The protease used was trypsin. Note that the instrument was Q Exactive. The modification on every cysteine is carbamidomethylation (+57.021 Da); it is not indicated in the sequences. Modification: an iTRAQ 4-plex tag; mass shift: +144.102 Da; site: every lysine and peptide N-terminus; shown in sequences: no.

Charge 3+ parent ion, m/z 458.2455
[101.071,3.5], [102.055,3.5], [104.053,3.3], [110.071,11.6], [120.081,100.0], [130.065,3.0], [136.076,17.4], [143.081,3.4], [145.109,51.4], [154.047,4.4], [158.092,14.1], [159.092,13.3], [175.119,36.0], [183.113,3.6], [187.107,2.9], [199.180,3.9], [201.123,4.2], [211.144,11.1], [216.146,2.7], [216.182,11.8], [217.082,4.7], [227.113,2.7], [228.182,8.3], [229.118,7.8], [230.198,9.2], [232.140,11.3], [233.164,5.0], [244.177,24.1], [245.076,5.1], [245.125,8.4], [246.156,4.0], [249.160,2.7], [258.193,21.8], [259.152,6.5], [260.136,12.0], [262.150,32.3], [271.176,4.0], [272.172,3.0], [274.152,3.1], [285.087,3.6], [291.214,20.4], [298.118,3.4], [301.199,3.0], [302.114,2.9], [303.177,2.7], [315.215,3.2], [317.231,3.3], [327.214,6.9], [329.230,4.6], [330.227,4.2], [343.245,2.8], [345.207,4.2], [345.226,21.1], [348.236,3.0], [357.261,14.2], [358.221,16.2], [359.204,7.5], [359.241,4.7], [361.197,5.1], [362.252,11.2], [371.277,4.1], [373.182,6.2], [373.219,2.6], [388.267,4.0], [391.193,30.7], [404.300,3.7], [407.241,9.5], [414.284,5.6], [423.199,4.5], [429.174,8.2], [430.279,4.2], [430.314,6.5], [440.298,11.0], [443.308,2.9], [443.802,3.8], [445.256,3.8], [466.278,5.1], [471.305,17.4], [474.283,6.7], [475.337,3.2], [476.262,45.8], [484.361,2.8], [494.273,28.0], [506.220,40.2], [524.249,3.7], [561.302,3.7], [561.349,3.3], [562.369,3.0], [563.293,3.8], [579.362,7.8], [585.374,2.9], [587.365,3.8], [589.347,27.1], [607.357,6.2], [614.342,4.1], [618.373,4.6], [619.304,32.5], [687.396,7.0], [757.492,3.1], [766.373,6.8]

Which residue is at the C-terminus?
Arginine, i.e. R.

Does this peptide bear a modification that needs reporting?
No, nothing to report.

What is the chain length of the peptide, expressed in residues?
Residue count: 10.

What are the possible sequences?
VYSLFLDESR, 99%

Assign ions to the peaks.
  120.081 imm. F
  145.109 tag ion
  476.262 b3-H2O+
  506.220 y4+
  175.119 y1+
  619.304 y5+
  262.150 y2+
  391.193 y3+
  494.273 b3+
  589.347 b4-H2O+
  244.177 b1+
  136.076 imm. Y
  158.092 y1-NH3+
  216.182 a1+
  407.241 b2+
  245.125 y2-NH3+
  229.118 internal-LD
  579.362 a4+
  766.373 y6+
  373.182 y3-H2O+
  607.357 b4+
  466.278 a3+
  245.076 internal-DE
  217.082 internal-ES
  201.123 internal-SL
  183.113 internal-SL-H2O
  102.055 imm. E

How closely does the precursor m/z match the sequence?
The error is -0.7 ppm relative to the theoretical m/z of 458.2458.